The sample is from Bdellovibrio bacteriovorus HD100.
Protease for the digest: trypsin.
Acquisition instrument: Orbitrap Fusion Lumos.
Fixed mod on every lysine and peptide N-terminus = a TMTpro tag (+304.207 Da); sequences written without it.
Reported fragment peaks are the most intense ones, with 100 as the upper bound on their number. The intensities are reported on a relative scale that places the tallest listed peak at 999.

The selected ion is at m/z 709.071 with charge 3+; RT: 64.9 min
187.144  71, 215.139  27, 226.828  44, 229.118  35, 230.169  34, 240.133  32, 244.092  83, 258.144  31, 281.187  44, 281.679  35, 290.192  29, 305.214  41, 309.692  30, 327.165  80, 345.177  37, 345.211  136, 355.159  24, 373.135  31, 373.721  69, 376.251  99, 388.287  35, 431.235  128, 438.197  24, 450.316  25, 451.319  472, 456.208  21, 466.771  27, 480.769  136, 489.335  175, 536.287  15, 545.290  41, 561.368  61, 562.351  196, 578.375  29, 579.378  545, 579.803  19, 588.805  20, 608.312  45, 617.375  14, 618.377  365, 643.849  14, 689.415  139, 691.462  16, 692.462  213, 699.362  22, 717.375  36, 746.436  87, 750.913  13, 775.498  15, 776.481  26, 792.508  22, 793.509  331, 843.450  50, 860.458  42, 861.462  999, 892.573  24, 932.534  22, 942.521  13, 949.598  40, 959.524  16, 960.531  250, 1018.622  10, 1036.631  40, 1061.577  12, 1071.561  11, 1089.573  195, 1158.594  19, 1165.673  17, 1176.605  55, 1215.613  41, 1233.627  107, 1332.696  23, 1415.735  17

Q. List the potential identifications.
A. AIEAGDVESGVTLQK - high, 99%

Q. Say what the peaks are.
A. [(187.144, "TL-CO internal"), (215.139, "TL internal"), (229.118, "VE internal"), (240.133, "GVT-H2O internal"), (244.092, "AGD internal"), (258.144, "GVT internal"), (281.679, "y2-NH3²⁺"), (290.192, "y2²⁺"), (305.214, "cleaved tag"), (345.177, "SGVT internal"), (373.135, "EAGD internal"), (376.251, "b1"), (451.319, "y1"), (489.335, "b2"), (561.368, "y2-H2O"), (562.351, "y2-NH3"), (579.378, "y2"), (618.377, "b3"), (689.415, "b4"), (692.462, "y3"), (746.436, "b5"), (775.498, "y4-H2O"), (776.481, "y4-NH3"), (793.509, "y4"), (843.450, "b6-H2O"), (861.462, "b6"), (892.573, "y5"), (932.534, "a7"), (942.521, "b7-H2O"), (949.598, "y6"), (960.531, "b7"), (1018.622, "y7-H2O"), (1036.631, "y7"), (1061.577, "a8"), (1071.561, "b8-H2O"), (1089.573, "b8"), (1158.594, "b9-H2O"), (1165.673, "y8"), (1176.605, "b9"), (1215.613, "b10-H2O"), (1233.627, "b10"), (1332.696, "b11"), (1415.735, "b12-H2O")]

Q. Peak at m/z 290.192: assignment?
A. Identity of m/z 290.192: y2²⁺ - the last 2 residues (QK), charge 2+.

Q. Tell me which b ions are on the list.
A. b1, b2, b3, b4, b5, b6, b7, b8, b9, b10 and b11.

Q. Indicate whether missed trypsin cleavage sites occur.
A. Missed cleavages: none.

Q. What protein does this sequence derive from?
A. Methionyl-tRNA formyltransferase (fmt, Q6MJL7), residues 128 to 142.